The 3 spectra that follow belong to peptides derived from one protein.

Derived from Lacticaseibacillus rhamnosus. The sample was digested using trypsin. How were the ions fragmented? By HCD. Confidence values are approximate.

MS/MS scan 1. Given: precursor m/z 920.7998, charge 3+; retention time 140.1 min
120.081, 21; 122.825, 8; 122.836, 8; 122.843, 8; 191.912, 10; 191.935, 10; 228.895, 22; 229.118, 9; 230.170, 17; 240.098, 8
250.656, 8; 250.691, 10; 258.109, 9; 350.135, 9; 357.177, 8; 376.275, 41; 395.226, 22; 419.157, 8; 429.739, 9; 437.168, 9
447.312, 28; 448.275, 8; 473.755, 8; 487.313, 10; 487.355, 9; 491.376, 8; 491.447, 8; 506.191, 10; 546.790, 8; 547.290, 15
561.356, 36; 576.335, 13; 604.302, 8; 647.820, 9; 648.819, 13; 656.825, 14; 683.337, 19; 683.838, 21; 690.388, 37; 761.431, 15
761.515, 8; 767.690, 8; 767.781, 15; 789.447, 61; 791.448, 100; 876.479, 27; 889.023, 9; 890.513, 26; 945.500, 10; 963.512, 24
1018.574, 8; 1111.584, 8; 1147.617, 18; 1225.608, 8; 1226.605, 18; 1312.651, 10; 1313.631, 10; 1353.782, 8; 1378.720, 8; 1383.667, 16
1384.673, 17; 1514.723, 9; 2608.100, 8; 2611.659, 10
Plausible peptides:
1. (+229.16)-AFQNVSSFDSAMVEQVTENAK(+229.16) [99%]
What each peak is: 791.45 y5 | 789.45 b5 | 376.28 y1 | 561.36 y3 | 447.31 y2 | 876.48 b6 | 890.51 y6 | 963.51 b7 | 120.08 F immonium | 1147.62 y8 | 1384.67 b11 13C | 230.17 tag ion | 1383.67 b11 | 576.34 b3 | 945.50 b7-H2O | 1312.65 b10 | 1514.72 b12 | 258.11 int EQ | 229.12 int VE | 350.14 int SFD | 437.17 int SSFD | 357.18 int VEQ | 1018.57 y7 | 240.10 int EQ-H2O | 1225.61 b9 | 448.28 b2

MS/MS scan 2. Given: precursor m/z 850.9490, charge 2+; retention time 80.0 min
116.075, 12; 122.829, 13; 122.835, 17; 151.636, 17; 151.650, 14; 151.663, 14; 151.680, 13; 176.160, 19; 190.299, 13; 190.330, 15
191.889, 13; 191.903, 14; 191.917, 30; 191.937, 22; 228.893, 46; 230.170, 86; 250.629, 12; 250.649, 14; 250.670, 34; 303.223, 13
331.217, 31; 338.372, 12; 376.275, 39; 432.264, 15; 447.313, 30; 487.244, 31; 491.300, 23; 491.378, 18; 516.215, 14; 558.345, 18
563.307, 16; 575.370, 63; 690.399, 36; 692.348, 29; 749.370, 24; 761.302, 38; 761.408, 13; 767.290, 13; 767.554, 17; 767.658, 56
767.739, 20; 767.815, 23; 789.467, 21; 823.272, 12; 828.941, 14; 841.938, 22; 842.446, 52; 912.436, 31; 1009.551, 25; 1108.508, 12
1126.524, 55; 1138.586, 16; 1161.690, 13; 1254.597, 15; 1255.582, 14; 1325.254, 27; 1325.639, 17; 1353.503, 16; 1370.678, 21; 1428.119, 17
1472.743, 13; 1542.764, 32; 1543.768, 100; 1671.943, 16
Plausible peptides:
1. (+229.16)-TTMEGYVDQAK(+229.16) [99%]
What each peak is: 230.17 tag ion | 575.37 y3 | 1126.52 b8 | 376.28 y1 | 690.40 y4 | 331.22 b1 | 912.44 b6 | 447.31 y2 | 692.35 b4 | 1009.55 y7 | 749.37 b5 | 841.94 p-H2O++ | 789.47 y5 | 1370.68 y10 | 558.35 y3-NH3 | 1138.59 y8 | 563.31 b3 | 1254.60 b9 | 432.26 b2 | 303.22 a1 | 1108.51 b8-H2O

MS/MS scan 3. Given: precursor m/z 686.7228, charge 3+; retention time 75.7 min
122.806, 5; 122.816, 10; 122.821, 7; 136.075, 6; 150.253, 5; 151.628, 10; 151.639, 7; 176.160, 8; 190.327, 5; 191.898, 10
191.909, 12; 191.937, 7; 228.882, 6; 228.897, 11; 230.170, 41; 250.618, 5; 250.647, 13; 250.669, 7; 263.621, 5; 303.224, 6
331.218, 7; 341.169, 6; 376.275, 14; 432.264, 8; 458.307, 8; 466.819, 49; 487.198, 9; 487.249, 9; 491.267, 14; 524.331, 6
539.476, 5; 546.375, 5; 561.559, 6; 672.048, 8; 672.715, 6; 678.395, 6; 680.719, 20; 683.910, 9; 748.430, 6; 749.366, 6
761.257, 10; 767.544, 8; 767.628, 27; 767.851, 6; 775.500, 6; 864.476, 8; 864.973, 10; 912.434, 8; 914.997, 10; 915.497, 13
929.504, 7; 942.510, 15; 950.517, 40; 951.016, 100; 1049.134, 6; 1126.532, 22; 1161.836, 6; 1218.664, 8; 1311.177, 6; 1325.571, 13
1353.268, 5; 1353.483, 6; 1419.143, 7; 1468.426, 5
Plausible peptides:
1. (+229.16)-TTMEGYVDQAK(+229.16)K(+229.16) [99%]
What each peak is: 466.82 y4++ | 230.17 tag ion | 1126.53 b8 | 680.72 p-H2O+++ | 376.28 y1 | 864.97 y11++ 13C | 683.91 y8++ | 458.31 y4-NH3++ | 912.43 b6 | 864.48 y11++ | 432.26 b2 | 331.22 b1 | 748.43 y9++ | 749.37 b5 | 303.22 a1 | 136.08 Y immonium | 524.33 y5++

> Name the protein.
Universal stress protein (BWR10_05655, A0A0D6U733).

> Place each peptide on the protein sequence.
AFQNVSSFDSAMVEQVTENAK (46-66), TTMEGYVDQAK (67-77), TTMEGYVDQAKK (67-78).

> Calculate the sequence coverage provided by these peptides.
They account for 33 of the protein's 166 residues (20%).